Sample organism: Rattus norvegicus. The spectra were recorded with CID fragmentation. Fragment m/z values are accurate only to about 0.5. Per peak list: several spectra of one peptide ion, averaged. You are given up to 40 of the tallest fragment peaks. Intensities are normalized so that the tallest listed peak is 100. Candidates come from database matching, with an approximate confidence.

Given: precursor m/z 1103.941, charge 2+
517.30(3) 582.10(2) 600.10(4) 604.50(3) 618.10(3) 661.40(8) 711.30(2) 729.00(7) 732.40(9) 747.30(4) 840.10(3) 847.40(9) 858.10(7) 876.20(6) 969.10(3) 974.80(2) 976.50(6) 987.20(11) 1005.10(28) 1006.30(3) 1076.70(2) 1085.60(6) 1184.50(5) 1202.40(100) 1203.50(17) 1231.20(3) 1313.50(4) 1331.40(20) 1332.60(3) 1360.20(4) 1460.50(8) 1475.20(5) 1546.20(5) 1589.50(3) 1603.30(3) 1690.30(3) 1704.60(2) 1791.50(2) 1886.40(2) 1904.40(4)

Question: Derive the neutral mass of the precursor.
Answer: 2205.867 Da. Working: subtract the proton mass 1.00728 from the m/z, then multiply by 2.

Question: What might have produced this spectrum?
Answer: EEEDDEEEPEEDAGSTLGAR
Chance of being right: 0.99
Other possibilities: -

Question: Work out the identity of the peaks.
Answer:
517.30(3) [y5+] 582.10(2) [?] 600.10(4) [b5-H2O+] 604.50(3) [?] 618.10(3) [b5+] 661.40(8) [y7+] 711.30(2) [?] 729.00(7) [b6-H2O+] 732.40(9) [y8+] 747.30(4) [b6+] 840.10(3) [?] 847.40(9) [y9+] 858.10(7) [b7-H2O+] 876.20(6) [b7+] 969.10(3) [?] 974.80(2) [y18++] 976.50(6) [y10+] 987.20(11) [b8-H2O+] 1005.10(28) [b8+] 1006.30(3) [?] 1076.70(2) [?] 1085.60(6) [?] 1184.50(5) [y12-H2O+] 1202.40(100) [y12+] 1203.50(17) [y12+ iso1] 1231.20(3) [b10+] 1313.50(4) [y13-H2O+] 1331.40(20) [y13+] 1332.60(3) [y13+ iso1] 1360.20(4) [b11+] 1460.50(8) [y14+] 1475.20(5) [b12+] 1546.20(5) [b13+] 1589.50(3) [y15+] 1603.30(3) [b14+] 1690.30(3) [b15+] 1704.60(2) [y16+] 1791.50(2) [b16+] 1886.40(2) [b17-H2O+] 1904.40(4) [b17+]

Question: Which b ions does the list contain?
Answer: b5, b6, b7, b8, b10, b11, b12, b13, b14, b15, b16 and b17.